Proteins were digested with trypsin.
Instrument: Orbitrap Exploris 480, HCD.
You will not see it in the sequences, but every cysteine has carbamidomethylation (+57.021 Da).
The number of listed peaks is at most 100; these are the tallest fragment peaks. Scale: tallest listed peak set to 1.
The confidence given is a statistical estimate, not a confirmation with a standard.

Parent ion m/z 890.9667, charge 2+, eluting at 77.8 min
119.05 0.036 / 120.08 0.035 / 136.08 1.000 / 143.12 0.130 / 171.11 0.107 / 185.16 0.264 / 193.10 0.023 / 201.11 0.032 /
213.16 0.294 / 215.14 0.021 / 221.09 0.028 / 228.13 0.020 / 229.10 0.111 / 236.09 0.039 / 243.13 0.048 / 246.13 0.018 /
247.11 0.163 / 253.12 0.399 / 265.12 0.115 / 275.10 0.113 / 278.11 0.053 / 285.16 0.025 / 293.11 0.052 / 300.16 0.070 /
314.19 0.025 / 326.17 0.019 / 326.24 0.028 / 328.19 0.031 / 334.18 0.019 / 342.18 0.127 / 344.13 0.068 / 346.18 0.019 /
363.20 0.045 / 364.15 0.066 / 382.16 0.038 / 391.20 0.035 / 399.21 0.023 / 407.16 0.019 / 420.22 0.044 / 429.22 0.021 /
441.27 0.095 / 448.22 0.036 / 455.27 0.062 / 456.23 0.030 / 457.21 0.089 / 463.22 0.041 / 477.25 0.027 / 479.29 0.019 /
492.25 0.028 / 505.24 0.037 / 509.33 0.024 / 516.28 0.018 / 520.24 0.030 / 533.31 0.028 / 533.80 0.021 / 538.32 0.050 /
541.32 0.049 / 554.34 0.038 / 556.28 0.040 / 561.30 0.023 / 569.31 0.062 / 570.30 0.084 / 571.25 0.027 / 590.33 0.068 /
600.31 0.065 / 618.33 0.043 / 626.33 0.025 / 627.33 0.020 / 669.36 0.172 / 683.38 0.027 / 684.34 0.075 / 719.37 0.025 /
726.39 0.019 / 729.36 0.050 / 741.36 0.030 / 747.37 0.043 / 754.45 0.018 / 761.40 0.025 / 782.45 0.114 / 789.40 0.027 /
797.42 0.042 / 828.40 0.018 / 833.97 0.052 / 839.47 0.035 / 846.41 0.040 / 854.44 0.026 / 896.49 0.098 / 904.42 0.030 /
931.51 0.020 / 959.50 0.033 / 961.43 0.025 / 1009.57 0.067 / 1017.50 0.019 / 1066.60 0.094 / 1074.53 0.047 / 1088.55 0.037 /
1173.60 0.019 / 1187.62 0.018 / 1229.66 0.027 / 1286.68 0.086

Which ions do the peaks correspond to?
y2	253.12
y3	382.16
b2	213.16
b3	326.24
b4	441.27
b5	538.32
b6	669.36
b7	782.45
b8	839.47
b9	896.49
b10	1009.57
b11	1066.60
b12	1229.66
b13	1286.68
y3-18	364.15
a2	185.16
a7	754.45
internal IG-28	143.12
internal IG	171.11
internal GY-28	193.10
internal PM-28	201.11
internal IE-28	215.14
internal GY	221.09
internal IGG	228.13
internal PM	229.10
internal IE	243.13
internal EY-28	265.12
internal EY-18	275.10
internal GYG	278.11
internal GGLG	285.16
internal EY	293.11
internal GIE	300.16
internal IDP	326.17
internal VID	328.19
internal LGY	334.18
internal PMI	342.18
internal DPM	344.13
internal GLGY	391.20
internal PMIG	399.21
internal PMIGG	456.23
internal IDPM	457.21
internal YGIE	463.22
internal PMIGGL	569.31
Imm-Y	136.08

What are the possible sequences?
IVIDPMIGGLGYGIEYA
ID confidence: almost certain